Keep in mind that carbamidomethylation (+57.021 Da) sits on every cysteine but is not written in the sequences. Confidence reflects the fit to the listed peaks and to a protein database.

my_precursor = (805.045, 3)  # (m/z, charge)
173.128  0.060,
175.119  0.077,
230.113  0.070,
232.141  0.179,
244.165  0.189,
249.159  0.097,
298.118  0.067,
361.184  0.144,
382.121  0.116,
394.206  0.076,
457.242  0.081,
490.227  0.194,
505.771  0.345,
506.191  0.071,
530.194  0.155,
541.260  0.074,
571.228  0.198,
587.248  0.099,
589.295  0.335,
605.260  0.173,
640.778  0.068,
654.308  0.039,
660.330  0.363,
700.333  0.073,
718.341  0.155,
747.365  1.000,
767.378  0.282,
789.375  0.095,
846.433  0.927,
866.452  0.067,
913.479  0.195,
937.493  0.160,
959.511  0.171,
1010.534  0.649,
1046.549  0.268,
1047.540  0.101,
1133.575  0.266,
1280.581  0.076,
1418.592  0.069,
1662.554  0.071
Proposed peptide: SAAEM(+15.99)VLADDNFSSIVSAVEEGR [confident, 99%]
Mods: oxidation on M5
Explained intensity: 60%
Protein match: Calcium-transporting ATPase sarcoplasmic/endoplasmic reticulum type (SERCA, P22700)
Position in protein: 729-751
Organism: Drosophila melanogaster
Residues the ladder does not order: S1-A3, E4-M5, D9-F12
Identified fragments: 175.119 -> y1 +R; 232.141 -> y2 +G; 361.184 -> y3 +E; 490.227 -> y4 +E; 589.295 -> y5 +V; 660.330 -> y6 +A; 747.365 -> y7 +S; 846.433 -> y8 +V; 959.511 -> y9 +I; 1046.549 -> y10 +S; 1133.575 -> y11 +S; 230.113 -> b3 +SAA; 506.191 -> b5 +EM(+15.99); 605.260 -> b6 +V; 718.341 -> b7 +L; 789.375 -> b8 +A; 541.260 -> b6-CH4SO; 587.248 -> b6-H2O; 700.333 -> b7-H2O

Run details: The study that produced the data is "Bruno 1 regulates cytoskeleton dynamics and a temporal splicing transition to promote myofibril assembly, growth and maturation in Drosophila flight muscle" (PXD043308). Taxonomy: Drosophila melanogaster. Sample details: material: flight muscle. The digesting enzyme was trypsin. MS instrument: Q Exactive HF | fragmentation: HCD.